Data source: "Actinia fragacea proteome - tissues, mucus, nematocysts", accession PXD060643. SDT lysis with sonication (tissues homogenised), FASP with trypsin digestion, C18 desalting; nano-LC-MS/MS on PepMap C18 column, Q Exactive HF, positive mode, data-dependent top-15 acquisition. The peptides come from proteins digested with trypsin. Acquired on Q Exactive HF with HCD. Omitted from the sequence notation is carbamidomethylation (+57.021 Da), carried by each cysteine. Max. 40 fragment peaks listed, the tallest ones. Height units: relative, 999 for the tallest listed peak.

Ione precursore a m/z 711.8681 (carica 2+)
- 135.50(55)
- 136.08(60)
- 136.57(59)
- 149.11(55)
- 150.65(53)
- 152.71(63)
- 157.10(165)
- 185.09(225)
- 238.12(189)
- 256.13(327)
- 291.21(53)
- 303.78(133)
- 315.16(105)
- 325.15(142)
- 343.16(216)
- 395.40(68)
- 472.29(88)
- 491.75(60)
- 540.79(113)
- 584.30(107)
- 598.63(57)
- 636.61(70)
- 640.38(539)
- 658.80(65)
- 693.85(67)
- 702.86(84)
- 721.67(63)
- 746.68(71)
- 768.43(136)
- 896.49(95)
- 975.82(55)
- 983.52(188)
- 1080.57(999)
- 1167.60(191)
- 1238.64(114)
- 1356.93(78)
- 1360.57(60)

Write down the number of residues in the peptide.
It has 15 residues.

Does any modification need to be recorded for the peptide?
No reportable modification.

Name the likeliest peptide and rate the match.
#1 SPASPSGAQPAPTVR (0.99)

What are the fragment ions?
1080.57 y11 | 640.38 y6 | 256.13 b3 | 185.09 b2 | 343.16 b4 | 1167.60 y12 | 238.12 b3-H2O | 983.52 y10 | 157.10 a2 | 325.15 b4-H2O | 768.43 y7 | 1238.64 y13 | 540.79 y11^2+ | 584.30 y12^2+ | 315.16 a4 | 896.49 y9 | 472.29 y4 | 702.86 prec-H2O^2+

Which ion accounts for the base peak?
The peak at m/z 1080.57 comes from y11, that is, the last 11 residues (PSGAQPAPTVR), charge 1+.

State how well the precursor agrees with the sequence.
Error in ppm: -3.3 (calculated m/z 711.8704).

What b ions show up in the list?
b2, b3 and b4.

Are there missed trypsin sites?
No missed cleavages.